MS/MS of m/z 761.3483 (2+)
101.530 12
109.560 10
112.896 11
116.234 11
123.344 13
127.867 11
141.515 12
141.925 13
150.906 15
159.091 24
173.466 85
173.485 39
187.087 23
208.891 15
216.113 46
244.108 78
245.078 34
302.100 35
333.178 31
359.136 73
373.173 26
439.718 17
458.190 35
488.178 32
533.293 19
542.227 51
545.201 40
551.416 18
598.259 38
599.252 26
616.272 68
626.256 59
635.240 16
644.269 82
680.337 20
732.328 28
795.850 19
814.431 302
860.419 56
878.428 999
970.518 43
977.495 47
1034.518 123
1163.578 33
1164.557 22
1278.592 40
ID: GWDEGVPTM(+15.99)SLGEK, near certain
Modifications: oxidation on M9
Formula: C65H100N16O24S
Calculated mass: 1520.6817 Da
Precursor mass error: +0.2 ppm
Explained intensity: 80%
Backbone bonds with an ion: 8 of 13
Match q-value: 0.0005
From protein: peptidylprolyl isomerase (fkh1, B6K626)
Organism: Schizosaccharomyces japonicus
Observed mass: 1520.682 Da
Peak annotations: 159.09 [W immonium], 216.11 [a2], 244.11 [b2], 245.08 [internal-DE], 302.10 [internal-DEG], 333.18 [y3], 359.14 [b3], 439.72 [y8^2], 488.18 [b4], 533.29 [y5], 545.20 [b5], 616.27 [a6], 626.26 [b6-18], 644.27 [b6], 680.34 [y6], 814.43 [y8-64], 860.42 [y8-18], 878.43 [y8], 970.52 [y10-64], 977.50 [y9], 1034.52 [y10], 1278.59 [y12]

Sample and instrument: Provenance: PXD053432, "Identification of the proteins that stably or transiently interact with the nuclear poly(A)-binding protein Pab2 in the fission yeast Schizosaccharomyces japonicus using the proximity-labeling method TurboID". Species of origin: Schizosaccharomyces japonicus. Sample details: material: vegetative cells; genotype: parental strain (untagged); treatment: no bait (parental control); extract: streptavidin enrichment of biotinylated proteins. The digestion used trypsin. Instrument and fragmentation method: Orbitrap Fusion, HCD.